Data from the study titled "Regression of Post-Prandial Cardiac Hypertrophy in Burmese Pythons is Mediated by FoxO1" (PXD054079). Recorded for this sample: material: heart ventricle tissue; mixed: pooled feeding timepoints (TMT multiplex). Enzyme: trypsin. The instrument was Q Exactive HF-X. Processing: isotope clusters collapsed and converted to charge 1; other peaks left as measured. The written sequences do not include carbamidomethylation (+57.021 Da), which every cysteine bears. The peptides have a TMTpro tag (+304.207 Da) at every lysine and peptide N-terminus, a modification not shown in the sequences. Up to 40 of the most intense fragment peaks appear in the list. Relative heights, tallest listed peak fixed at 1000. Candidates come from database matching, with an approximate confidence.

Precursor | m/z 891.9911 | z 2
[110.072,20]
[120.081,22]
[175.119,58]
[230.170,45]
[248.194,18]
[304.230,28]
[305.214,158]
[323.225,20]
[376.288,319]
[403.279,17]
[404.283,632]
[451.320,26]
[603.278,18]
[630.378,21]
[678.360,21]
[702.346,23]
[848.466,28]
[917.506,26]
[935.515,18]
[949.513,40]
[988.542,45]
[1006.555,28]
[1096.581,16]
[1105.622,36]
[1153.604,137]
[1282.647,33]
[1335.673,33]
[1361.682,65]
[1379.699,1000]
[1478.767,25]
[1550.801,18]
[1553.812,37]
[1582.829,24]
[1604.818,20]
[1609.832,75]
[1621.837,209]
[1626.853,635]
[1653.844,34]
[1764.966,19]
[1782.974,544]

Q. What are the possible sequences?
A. VPEGFTAVMSAITR
Estimated confidence: almost certain

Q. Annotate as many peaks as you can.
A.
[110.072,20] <?>
[120.081,22] <Imm-F>
[175.119,58] <y1>
[230.170,45] <?>
[248.194,18] <?>
[304.230,28] <?>
[305.214,158] <cleaved tag>
[323.225,20] <?>
[376.288,319] <a1>
[403.279,17] <?>
[404.283,632] <b1>
[451.320,26] <?>
[603.278,18] <int. PEGFTA>
[630.378,21] <b3>
[678.360,21] <y6>
[702.346,23] <?>
[848.466,28] <y8>
[917.506,26] <b6-H2O>
[935.515,18] <b6>
[949.513,40] <y9>
[988.542,45] <b7-H2O>
[1006.555,28] <b7>
[1096.581,16] <y10>
[1105.622,36] <b8>
[1153.604,137] <y11>
[1282.647,33] <y12>
[1335.673,33] <?>
[1361.682,65] <y13-H2O>
[1379.699,1000] <y13>
[1478.767,25] <?>
[1550.801,18] <?>
[1553.812,37] <?>
[1582.829,24] <?>
[1604.818,20] <?>
[1609.832,75] <?>
[1621.837,209] <?>
[1626.853,635] <?>
[1653.844,34] <?>
[1764.966,19] <?>
[1782.974,544] <parent>

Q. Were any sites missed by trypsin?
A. Count: 0.